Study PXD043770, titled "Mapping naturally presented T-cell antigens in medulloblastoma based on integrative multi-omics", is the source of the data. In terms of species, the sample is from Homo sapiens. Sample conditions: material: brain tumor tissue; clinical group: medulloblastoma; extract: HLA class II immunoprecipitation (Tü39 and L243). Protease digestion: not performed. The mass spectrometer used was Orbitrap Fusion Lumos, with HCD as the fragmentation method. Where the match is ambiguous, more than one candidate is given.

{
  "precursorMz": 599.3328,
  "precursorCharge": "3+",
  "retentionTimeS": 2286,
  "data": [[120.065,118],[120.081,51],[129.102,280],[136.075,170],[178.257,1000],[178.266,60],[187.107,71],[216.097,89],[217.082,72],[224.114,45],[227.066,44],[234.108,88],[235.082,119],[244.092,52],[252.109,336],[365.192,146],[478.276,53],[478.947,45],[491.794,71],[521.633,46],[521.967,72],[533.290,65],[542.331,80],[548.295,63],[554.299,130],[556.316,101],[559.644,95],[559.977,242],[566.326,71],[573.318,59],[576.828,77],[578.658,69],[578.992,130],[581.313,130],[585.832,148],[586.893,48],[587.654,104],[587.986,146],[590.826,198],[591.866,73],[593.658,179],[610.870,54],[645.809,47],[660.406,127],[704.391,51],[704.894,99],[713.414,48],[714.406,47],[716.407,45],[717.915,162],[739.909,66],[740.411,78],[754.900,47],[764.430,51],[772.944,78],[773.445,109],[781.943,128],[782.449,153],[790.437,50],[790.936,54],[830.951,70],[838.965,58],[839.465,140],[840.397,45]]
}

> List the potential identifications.
* NHLLKNMKKIVDQNT [very high, 99%]

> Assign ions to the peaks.
120.07  y1
216.10  y2-H2O
217.08  y2-NH3
224.11  a2
234.11  y2
235.08  b2-NH3
252.11  b2
365.19  b3
478.28  b4
593.66  precursor-NH3³⁺
610.87  b10²⁺
660.41  b11²⁺
716.41  y12²⁺
717.92  b12²⁺
764.43  y13-NH3²⁺
772.94  y13²⁺
773.45  y13²⁺ iso1
781.94  b13²⁺
782.45  b13²⁺ iso1
838.97  b14²⁺

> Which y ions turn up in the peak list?
y1, y2, y12 and y13.